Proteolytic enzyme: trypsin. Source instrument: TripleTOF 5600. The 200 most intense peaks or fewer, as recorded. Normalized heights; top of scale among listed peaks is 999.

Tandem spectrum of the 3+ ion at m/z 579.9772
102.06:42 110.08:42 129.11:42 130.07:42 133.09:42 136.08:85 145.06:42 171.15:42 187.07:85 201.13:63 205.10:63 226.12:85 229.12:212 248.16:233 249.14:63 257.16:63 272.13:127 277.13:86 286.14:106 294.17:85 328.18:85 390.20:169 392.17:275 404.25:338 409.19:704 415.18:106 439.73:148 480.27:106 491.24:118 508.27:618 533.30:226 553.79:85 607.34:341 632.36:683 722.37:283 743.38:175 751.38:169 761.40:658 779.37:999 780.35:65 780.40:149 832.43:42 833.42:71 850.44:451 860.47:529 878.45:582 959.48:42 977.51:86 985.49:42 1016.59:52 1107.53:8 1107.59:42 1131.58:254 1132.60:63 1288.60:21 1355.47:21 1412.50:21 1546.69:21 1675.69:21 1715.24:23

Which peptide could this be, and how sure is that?
RHDVVN[+0.9840]GVVEVEGVTK - high, 99%

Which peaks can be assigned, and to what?
102.06 E immonium, 187.07 internal EG, 205.10 b3^2+, 229.12 internal VE, 248.16 y2, 272.13 internal VN[+0.9840]G, 294.17 b2, 390.20 b7^2+, 392.17 b3-NH3, 404.25 y4, 409.19 b3, 415.18 internal EVEG, 439.73 b8^2+, 480.27 y9^2+, 491.24 b4-NH3, 508.27 b4, 533.30 y5, 553.79 b10^2+, 607.34 b5, 632.36 y6, 722.37 b6, 743.38 y7-H2O, 751.38 a7, 761.40 y7, 779.37 b7, 860.47 y8, 878.45 b8, 977.51 b9, 1131.58 y11

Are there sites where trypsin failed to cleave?
The peptide has 1, after R1.

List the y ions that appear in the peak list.
y2, y4, y5, y6, y7, y8, y9 and y11.

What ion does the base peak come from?
The ion b7 accounts for m/z 779.37: the first 7 residues (RHDVVNG), charge 1+.

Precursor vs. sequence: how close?
theoretical_mz=579.9758; error=+2.3 ppm.